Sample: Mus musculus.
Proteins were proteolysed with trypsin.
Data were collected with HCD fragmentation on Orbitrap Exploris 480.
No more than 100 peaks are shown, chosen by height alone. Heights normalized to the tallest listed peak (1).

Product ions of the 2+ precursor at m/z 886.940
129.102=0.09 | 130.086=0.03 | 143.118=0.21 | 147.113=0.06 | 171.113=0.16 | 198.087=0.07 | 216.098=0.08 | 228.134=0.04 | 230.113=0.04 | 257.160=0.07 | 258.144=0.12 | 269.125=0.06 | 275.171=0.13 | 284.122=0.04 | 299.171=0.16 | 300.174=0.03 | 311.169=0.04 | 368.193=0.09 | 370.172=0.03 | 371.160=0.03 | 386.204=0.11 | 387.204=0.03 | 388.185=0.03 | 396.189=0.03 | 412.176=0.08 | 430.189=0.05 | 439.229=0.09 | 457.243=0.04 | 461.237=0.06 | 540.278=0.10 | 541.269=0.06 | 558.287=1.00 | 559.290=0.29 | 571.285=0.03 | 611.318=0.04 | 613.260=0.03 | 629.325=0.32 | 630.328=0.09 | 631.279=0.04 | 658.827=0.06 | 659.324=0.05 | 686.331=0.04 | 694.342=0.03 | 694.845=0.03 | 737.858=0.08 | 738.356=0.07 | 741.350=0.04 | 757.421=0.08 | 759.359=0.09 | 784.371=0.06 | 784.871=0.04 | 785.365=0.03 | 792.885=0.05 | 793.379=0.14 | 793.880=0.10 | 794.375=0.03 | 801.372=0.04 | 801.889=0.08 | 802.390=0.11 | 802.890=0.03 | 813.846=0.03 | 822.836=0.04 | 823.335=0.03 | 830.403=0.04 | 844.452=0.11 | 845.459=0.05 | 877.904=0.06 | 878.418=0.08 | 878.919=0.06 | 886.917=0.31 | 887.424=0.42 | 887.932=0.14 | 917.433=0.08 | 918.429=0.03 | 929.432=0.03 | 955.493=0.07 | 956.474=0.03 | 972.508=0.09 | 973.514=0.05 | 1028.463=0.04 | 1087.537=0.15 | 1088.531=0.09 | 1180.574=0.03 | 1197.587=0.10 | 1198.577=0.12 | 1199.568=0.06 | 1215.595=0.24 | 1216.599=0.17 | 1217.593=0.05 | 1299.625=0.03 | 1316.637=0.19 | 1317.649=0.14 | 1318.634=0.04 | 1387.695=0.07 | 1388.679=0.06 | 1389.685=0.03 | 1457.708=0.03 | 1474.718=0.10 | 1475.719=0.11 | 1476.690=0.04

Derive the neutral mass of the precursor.
1771.865 Da [(m/z − 1.00728) × 2].

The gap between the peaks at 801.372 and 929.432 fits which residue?
The observed gap, 128.060, agrees with the residue mass of glutamine (Q), 128.059.

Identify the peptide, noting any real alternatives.
AVQSATQDQSKAPGEQK
ID confidence: 99%

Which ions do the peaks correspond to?
147.113 y1+ +K, 275.171 y2+ +Q, 461.237 y4+ +GE, 629.325 y6+ +AP, 757.421 y7+ +K, 844.452 y8+ +S, 972.508 y9+ +Q, 1087.537 y10+ +D, 1316.637 y12+ +TQ, 658.827 y12++, 1387.695 y13+ +A, 694.342 y13++, 1474.718 y14+ +S, 737.858 y14++, 801.889 y15++ +Q, 171.113 b2+ +AV, 299.171 b3+ +Q, 386.204 b4+ +S, 457.243 b5+ +A, 558.287 b6+ +T, 801.372 b8+ +QD, 929.432 b9+ +Q, 1215.595 b12+ +SKA, 129.102 y1-H2O+, 130.086 y1-NH3+, 257.160 y2-H2O+, 258.144 y2-NH3+, 611.318 y6-H2O+, 955.493 y9-NH3+, 1299.625 y12-NH3+, 792.885 y15-H2O++, 793.379 y15-NH3++, 368.193 b4-H2O+, 439.229 b5-H2O+, 540.278 b6-H2O+, 541.269 b6-NH3+, 1197.587 b12-H2O+, 1198.577 b12-NH3+, 741.350 b15-NH3++, 143.118 a2+, 878.418 prec-NH3++, 198.087 int QS-H2O, 216.098 int QS, 228.134 int VQ, 230.113 int TQ, 284.122 int PGE, 388.185 int QSAT, 300.174 b3+ isotope, 387.204 b4+ isotope, 559.290 b6+ isotope, 630.328 y6+ isotope, 659.324 y12++ isotope, 694.845 y13++ isotope, 738.356 y14++ isotope, 793.880 y15-NH3++ isotope, 794.375 y15-NH3++ 2nd isotope, 802.390 y15++ isotope, 802.890 y15++ 2nd isotope, 845.459 y8+ isotope, 878.919 prec-NH3++ isotope, 973.514 y9+ isotope, 1088.531 y10+ isotope, 1216.599 b12+ isotope, 1217.593 b12+ 2nd isotope, 1317.649 y12+ isotope, 1475.719 y14+ isotope

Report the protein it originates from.
RNA binding motif protein 28 (Rbm28, Q8R2W6), residues 363 to 379.

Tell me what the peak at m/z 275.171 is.
The peak at m/z 275.171 is assigned to y2+, which represents the last 2 residues (QK), charge 1+.

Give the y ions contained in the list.
y1, y2, y4, y6, y7, y8, y9, y10, y12, y13, y14 and y15.